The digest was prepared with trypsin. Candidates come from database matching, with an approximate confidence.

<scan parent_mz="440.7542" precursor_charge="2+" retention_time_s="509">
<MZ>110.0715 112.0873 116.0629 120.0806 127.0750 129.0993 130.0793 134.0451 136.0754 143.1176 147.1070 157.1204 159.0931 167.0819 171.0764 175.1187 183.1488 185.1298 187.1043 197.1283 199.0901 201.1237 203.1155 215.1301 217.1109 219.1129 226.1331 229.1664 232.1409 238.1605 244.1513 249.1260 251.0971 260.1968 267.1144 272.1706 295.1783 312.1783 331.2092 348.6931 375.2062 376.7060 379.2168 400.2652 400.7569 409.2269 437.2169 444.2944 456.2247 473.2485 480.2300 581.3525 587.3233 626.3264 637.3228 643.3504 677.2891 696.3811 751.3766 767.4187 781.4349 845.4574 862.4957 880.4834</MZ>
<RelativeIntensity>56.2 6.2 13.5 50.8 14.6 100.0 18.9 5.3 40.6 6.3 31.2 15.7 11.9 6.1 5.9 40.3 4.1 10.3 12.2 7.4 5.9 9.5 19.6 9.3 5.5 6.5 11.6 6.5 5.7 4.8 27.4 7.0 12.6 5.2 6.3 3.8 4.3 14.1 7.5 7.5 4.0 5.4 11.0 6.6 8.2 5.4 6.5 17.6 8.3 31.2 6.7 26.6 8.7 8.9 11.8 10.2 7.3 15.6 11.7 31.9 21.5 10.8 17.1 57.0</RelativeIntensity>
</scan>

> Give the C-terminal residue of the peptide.
Arginine, symbol R.

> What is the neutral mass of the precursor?
The value is 879.494 Da, the product of (m/z − 1.00728) and 2.

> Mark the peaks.
110.0715 immonium H
175.1187 y1
767.4187 y7
581.3525 y5
444.2944 y4
696.3811 y6
185.1298 b2
331.2092 y3
348.6931 y6^2
219.1129 b4^2
437.2169 b4
112.0873 immonium R-NH3
232.1409 y2
375.2062 y7-H2O^2

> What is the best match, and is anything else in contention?
IADHLVGR
Match probability: 0.99
Other possibilities: nothing close

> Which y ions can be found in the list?
y1, y2, y3, y4, y5, y6 and y7.

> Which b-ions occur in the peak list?
b2 and b4.